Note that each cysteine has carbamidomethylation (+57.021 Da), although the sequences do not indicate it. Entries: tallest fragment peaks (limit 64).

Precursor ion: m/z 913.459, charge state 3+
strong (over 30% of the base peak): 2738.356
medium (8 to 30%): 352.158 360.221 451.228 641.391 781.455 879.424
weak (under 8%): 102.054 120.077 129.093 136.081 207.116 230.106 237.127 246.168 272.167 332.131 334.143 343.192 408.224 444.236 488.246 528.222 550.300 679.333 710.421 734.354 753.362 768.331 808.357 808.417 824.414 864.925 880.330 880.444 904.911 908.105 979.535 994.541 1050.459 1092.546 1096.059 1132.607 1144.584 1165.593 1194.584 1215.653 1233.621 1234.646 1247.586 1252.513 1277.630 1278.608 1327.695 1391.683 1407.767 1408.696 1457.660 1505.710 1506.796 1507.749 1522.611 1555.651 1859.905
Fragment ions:
y3 +NVK 360.221
y6 +PAI 641.391
y8 +AS(ph) 879.424
y10 +NV 1092.546
y12 +NA 1277.630
y14 +PM 1505.710
y14 2+ 753.362
y21 2+ 1144.584
b3 +DVH 352.158
b4 +V 451.228
b5 +V 550.300
b6 +E 679.333
b10 1132.607
b17 1859.905
y3-NH3 343.192
y7-H3PO4 710.421
y8-H3PO4 781.455
y14-H3PO4 1407.767
b8-NH3 2+ 444.236
b11-H2O 1215.653
precursor 2738.356
PMNAN internal 528.222
imm. E 102.054
Peptide: DVHVVEKPDITPMNANVAS(ph)PAINVK (confidence 99%)
Modified residues: phosphorylation on S19; Chemical formula: C116H193N32O40PS; Measured neutral mass: 2737.355 Da; Residues whose order the peaks leave open: D1-H3, K7-I10, P12-M13, N14-A15, N16-V17, A18-S19, P20-I22, N23-K25

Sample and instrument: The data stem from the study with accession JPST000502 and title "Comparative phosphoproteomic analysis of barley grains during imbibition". Sample details: organism: Hordeum vulgare; strain: Golden Promise; material: embryo; extract: phosphopeptide enrichment (HAMMOC, titania). Proteolytic enzyme: trypsin. For these measurements the instrument was TripleTOF 5600.